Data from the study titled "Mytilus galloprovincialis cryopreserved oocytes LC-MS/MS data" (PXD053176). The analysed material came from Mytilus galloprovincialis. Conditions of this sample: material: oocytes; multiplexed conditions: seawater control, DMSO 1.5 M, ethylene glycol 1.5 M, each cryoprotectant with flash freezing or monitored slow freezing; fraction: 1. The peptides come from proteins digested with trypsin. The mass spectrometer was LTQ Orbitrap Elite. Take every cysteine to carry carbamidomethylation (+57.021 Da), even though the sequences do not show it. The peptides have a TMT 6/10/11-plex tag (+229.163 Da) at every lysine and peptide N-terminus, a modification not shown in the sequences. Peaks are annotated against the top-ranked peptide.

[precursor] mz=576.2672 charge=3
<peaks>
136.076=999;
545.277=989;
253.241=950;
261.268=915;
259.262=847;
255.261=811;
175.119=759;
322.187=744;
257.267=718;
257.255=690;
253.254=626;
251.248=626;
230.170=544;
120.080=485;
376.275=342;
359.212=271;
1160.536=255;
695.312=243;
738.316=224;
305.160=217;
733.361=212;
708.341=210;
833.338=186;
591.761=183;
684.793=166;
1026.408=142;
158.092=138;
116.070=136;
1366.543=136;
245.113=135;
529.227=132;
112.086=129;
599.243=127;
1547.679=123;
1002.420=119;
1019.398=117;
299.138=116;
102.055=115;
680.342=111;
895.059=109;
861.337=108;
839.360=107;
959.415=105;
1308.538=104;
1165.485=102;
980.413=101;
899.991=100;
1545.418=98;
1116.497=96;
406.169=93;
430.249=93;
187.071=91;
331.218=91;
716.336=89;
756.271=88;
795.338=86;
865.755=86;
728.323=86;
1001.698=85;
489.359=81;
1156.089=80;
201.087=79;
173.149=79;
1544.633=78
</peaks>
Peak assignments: 136.076 [imm. Y] | 545.277 [b3] | 175.119 [y1] | 322.187 [y2] | 230.170 [intact tag] | 120.080 [imm. F] | 359.212 [b1] | 738.316 [y6-NH3] | 305.160 [y2-NH3] | 708.341 [b4] | 591.761 [y9 2+] | 684.793 [y11 2+] | 158.092 [y1-NH3] | 112.086 [imm. R-NH3] | 1002.420 [y8-NH3] | 102.055 [imm. E] | 680.342 [a4] | 839.360 [y7-NH3] | 1165.485 [y9-NH3] | 430.249 [b2] | 331.218 [a1]
ID: EADYYTPQGEFR with a sodium ion in place of a proton (+21.982 Da) (unlocalised) [good, 90%]
Species: Mytilus galloprovincialis